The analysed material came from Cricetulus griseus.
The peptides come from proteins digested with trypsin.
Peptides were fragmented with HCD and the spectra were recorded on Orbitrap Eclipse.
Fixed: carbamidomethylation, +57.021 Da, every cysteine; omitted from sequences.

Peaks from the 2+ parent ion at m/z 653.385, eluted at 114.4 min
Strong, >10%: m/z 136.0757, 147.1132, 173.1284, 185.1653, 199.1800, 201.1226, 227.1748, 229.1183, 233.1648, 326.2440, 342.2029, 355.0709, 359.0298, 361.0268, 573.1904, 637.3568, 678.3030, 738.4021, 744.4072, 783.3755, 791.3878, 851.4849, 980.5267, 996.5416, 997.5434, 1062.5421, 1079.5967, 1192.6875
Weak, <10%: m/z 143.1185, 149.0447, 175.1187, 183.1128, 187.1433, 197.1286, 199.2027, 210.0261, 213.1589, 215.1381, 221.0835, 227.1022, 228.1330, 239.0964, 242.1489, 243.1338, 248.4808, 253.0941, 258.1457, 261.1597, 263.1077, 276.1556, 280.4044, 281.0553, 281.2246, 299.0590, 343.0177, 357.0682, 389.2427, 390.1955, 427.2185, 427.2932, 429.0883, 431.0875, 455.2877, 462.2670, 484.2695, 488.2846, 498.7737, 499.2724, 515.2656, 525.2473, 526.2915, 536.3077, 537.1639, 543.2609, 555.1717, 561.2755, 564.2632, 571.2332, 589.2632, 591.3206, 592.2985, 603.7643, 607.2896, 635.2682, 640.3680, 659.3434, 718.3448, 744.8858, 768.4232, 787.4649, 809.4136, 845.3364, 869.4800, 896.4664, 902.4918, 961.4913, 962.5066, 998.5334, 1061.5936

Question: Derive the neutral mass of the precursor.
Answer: 1304.755 Da, i.e. (m/z − 1.00728) × 2.

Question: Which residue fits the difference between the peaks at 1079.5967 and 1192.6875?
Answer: Observed difference: 113.0908. Matching residue: leucine or isoleucine (L/I). Residue mass: 113.0841.

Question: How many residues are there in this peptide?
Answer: Length: 11 residues.

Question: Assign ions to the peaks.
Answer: y1 (147.1132), internal LV-CO (185.1653), internal LT-CO (187.1433), internal LT-H2O (197.1286), a2 (199.1800), internal VE-CO (201.1226), internal LV (213.1589), internal LT (215.1381), b2 (227.1748), internal VE (229.1183), internal FL-CO (233.1648), internal EL (243.1338), y2-H2O (258.1457), internal FL (261.1597), y2 (276.1556), b3 (326.2440), internal LVE (342.2029), y3 (389.2427), a4 (427.2932), b4 (455.2877), y4 (536.3077), y5 (637.3568), y6 (738.4021), y7 (851.4849), y8-H2O (962.5066), y8 (980.5267), y9-H2O (1061.5936), y9 (1079.5967), y10 (1192.6875)

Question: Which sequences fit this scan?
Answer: ILVELTTFLEK 0.99
Likely co-fragmented peptide: LQLELDSVTGLLNQSDSK (3+, m/z 654.01): b2 (242.1489), y5 (564.2632), y6 (678.3030), y7 (791.3878), y9 (961.4913), y10 (1062.5421)